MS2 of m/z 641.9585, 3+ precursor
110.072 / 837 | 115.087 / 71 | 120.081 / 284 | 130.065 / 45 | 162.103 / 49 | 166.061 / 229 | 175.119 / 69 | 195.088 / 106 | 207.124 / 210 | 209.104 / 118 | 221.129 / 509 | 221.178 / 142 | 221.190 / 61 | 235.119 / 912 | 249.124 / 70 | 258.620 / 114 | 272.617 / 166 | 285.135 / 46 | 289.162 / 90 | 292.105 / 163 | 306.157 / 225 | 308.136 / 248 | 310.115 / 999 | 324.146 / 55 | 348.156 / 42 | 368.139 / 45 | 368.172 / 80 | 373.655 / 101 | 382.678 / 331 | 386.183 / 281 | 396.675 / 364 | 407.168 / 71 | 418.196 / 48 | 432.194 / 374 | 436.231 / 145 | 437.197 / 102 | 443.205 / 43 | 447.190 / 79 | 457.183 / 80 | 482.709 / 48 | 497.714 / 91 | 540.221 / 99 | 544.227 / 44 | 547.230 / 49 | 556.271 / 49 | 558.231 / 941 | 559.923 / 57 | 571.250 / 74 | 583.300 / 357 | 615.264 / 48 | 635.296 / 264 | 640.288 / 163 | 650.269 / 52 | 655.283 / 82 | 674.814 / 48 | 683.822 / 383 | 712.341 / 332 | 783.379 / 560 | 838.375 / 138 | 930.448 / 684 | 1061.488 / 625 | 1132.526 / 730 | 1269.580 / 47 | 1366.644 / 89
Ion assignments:
y1 +R: 175.12
y3 +GG: 289.16
y4 +F: 436.23
y5 +F: 583.30
y6 +E: 712.34
y7 +A: 783.38
y8 +F: 930.45
y9 +M: 1061.49
y10 +A: 1132.53
y11 +H: 1269.58
y11 2+: 635.30
y12 +P: 1366.64
y12 2+: 683.82
y15 2+ +HGD: 838.38
b2 +TF: 249.12
b3 +H: 386.18
b4 +G: 443.21
b5 +D: 558.23
b6 +P: 655.28
b7 2+ +H: 396.68
b8 2+ +A: 432.19
b9 2+ +M: 497.71
b10 2+ +F: 571.25
y12-H2O 2+: 674.81
b3-H2O: 368.17
b5-H2O: 540.22
a2: 221.13
int(HG): 195.09
int(PH-CO): 207.12
int(HA): 209.10
int(PH): 235.12
int(FH): 285.14
int(PHA): 306.16
int(HGD): 310.12
int(FAE): 348.16
int(HGDP): 407.17
int(PHAM): 437.20
int(FHGD): 457.18
imm H: 110.07
imm F: 120.08
Rank 1: TFHGDPHAMFAEFFGGR (confident)
PTMs: none | Formula: C89H118N24O23S | Monoisotopic mass: 1922.8522 Da | Error: +0.7 ppm | Cleavages seen: 14 of 16 | Protein: DnaJ homolog subfamily B member 1 (DNAJB1, P25685) | Taxon: Homo sapiens

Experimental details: The sample was prepared from Homo sapiens. Recorded for this sample: material: bladder tissue; method: LC-MS/MS, Q Exactive HF. Fragmentation = HCD.